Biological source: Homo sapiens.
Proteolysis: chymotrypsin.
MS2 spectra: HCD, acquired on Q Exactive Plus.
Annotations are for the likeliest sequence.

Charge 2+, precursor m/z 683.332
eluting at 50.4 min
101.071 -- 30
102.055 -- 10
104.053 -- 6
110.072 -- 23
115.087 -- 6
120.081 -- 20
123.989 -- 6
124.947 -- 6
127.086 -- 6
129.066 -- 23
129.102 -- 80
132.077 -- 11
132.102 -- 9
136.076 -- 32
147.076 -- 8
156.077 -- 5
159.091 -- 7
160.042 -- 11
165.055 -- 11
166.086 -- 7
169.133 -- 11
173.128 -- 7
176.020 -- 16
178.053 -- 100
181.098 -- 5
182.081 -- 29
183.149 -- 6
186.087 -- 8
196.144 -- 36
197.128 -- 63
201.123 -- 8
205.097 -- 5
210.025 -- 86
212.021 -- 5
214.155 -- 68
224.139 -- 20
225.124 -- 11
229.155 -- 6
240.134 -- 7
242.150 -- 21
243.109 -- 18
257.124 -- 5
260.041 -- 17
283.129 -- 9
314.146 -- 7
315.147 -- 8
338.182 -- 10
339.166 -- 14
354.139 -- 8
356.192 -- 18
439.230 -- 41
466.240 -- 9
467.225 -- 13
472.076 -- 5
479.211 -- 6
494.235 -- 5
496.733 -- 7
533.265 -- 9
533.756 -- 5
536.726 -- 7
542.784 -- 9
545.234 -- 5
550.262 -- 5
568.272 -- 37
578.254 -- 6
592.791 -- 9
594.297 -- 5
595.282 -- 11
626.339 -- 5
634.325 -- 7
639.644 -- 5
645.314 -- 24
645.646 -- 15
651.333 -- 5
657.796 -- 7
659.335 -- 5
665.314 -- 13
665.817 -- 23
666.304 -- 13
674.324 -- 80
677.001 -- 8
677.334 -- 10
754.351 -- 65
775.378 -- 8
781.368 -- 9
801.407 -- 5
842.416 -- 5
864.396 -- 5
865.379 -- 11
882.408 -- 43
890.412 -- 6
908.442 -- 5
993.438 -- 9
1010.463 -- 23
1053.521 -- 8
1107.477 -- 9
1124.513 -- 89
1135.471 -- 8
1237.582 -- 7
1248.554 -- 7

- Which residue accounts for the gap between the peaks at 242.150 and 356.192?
  The two peaks differ by 114.042; this matches asparagine (N), residue mass 114.043.

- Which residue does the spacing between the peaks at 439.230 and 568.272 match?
  Peak-to-peak difference 129.042; matches glutamate (E), residue mass 129.043.

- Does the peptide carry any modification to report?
  None to report.

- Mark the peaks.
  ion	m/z
y(1) +Y	182.08
y(2) +T	283.13
y(3) +R	439.23
y(4) +E	568.27
y(5) +W	754.35
y(6) +Q	882.41
y(7) +Q	1010.46
y(8) +N	1124.51
b(2) +QI	242.15
b(3) +N	356.19
b(9)²⁺	592.79
y(4)-H2O	550.26
y(6)-H2O	864.40
y(6)-NH3	865.38
y(7)-NH3	993.44
y(7)-H2O²⁺	496.73
y(8)-NH3	1107.48
b(2)-H2O	224.14
b(2)-NH3	225.12
b(3)-H2O	338.18
b(3)-NH3	339.17
b(4)-H2O	466.24
b(4)-NH3	467.23
b(5)-H2O	594.30
b(5)-NH3	595.28
b(6)-NH3	781.37
b(8)-H2O²⁺	533.27
b(8)-NH3²⁺	533.76
a(1)	101.07
a(2)	214.16
precursor-H2O²⁺	674.32
internal NQ	243.11
internal QQ	257.12
internal QW	315.15
immonium E	102.06
immonium Y	136.08
immonium W	159.09

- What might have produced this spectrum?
  - QINQQWERTY (prob. 99%)

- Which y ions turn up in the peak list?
  y1, y2, y3, y4, y5, y6, y7 and y8.

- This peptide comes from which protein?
  Fibronectin (FN1, P02751), residues 60 to 69.

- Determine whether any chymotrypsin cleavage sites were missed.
  Missed cleavage count: 1; located after W6.